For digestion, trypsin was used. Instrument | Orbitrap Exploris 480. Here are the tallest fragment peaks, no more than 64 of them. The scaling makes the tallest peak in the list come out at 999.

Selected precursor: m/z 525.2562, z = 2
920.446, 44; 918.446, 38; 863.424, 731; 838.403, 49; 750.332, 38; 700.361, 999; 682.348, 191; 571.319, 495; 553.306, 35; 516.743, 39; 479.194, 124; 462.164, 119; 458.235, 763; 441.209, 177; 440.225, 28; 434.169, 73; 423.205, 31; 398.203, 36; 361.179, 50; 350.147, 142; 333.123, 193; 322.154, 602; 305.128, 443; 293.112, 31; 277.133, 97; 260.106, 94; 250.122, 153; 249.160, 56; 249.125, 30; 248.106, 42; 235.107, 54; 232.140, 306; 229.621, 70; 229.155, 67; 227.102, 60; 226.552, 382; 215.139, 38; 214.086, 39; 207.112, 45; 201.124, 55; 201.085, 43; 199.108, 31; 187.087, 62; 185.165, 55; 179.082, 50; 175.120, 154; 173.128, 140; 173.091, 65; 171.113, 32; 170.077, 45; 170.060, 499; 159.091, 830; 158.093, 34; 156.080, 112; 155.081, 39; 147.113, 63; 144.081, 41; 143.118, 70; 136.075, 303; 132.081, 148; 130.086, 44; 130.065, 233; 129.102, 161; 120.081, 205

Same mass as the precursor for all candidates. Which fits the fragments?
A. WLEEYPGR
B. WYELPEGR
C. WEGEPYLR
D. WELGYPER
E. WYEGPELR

B.

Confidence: 0.99
Fragment matches: imm(Y) = 136.08, y1-NH3 = 158.09, imm(W) = 159.09, y1 = 175.12, int(PE-CO) = 199.11, int(PE) = 227.10, y4++ = 229.62, y2 = 232.14, int(YE) = 293.11, a2 = 322.15, b2 = 350.15, y3 = 361.18, y4-H2O = 440.23, y4-NH3 = 441.21, y4 = 458.24, b3 = 479.19, precursor-NH3++ = 516.74, y5-H2O = 553.31, y5 = 571.32, y6-H2O = 682.35, y6 = 700.36, y7 = 863.42